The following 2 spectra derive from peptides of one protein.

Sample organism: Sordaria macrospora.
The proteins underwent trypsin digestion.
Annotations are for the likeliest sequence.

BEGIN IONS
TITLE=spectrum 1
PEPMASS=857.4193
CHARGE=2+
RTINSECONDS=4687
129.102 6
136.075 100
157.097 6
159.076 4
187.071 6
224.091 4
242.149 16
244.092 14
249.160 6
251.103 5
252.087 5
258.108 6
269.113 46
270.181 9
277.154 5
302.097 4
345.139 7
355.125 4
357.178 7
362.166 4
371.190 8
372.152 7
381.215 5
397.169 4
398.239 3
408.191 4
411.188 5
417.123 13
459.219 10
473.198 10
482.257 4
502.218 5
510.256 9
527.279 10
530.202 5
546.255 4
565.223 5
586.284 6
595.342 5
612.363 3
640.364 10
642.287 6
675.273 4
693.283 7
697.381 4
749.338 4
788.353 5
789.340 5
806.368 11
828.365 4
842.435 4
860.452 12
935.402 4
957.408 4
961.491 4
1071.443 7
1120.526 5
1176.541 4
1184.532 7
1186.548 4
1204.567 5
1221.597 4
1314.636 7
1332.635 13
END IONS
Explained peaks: 269.11 y2+ +YS, 510.26 y4+ +QI, 157.10 b2+ +GV, 270.18 b3+ +L, 398.24 b4+ +Q, 527.28 b5+ +E, 640.36 b6+ +L, 697.38 b7+ +G, 860.45 b8+ +Y, 961.49 b9+ +T, 1204.57 b11+ +QD, 1332.64 b12+ +Q, 251.10 y2-H2O+, 381.22 b4-NH3+, 842.44 b8-H2O+, 1314.64 b12-H2O+, 129.10 a2+, 242.15 int LQ, 244.09 int QD, 249.16 int IY-CO, 258.11 int QE, 277.15 int IY, 345.14 int TQD, 357.18 int DQI, 371.19 int LQE, 372.15 int QDQ, 473.20 int TQDQ, 136.08 Y immonium
Best match: GVLQELGYTQDQIYS
Assignment confidence: 99%

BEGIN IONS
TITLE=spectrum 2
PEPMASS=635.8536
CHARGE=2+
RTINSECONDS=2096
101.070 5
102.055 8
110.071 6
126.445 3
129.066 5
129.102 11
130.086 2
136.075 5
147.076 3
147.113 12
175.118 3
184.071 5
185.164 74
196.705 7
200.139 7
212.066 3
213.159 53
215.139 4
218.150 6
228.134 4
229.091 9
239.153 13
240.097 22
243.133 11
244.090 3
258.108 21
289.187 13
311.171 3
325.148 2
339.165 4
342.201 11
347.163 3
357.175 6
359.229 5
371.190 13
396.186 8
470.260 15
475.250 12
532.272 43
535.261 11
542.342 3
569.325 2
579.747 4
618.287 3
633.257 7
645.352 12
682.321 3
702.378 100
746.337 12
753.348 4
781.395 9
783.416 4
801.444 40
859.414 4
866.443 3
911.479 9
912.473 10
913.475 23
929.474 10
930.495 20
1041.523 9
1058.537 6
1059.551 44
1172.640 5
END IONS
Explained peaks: 147.11 y1+ +K, 218.15 y2+ +A, 289.19 y3+ +A, 475.25 y5+ +GE, 532.27 y6+ +G, 645.35 y7+ +L, 702.38 y8+ +G, 801.44 y9+ +V, 1058.54 y11+ +EQ, 213.16 b2+ +VL, 342.20 b3+ +E, 470.26 b4+ +Q, 569.33 b5+ +V, 129.10 y1-H2O+, 130.09 y1-NH3+, 200.14 y2-H2O+, 912.47 y10-NH3+, 1041.52 y11-NH3+, 185.16 a2+, 215.14 int LE-CO, 228.13 int QV, 240.10 int EQ-H2O, 243.13 int LE, 244.09 int GGE, 258.11 int EQ, 339.17 int EQV-H2O, 357.18 int EQV, 371.19 int LEQ, 101.07 Q immonium, 102.06 E immonium
Best match: VLEQVGLGGEAAK
Assignment confidence: 99%

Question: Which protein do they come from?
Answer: NADH-cytochrome b5 reductase (SMACR_03076, A0A8S8ZR34).

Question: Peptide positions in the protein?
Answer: VLEQVGLGGEAAK (271-283), GVLQELGYTQDQIYS (315-329).

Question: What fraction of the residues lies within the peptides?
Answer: Of 330 residues, they cover 28 (8%).